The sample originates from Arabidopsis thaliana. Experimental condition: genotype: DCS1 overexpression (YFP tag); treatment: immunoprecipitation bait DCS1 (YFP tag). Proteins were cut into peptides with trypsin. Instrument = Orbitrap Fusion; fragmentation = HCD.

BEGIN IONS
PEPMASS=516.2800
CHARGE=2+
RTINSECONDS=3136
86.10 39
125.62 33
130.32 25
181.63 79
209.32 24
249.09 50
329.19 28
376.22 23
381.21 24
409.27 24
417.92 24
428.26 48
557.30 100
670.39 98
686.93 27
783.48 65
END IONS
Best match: M[Oxidation]TLIEVGPR
Conf.: 0.99
Observed mass: 1030.545 Da; Order taken from the database: M1-T2, G7-R9
Peak labels: 86.10 -> immonium L/I, 249.09 -> b2, 329.19 -> y3, 428.26 -> y4, 557.30 -> y5, 670.39 -> y6, 783.48 -> y7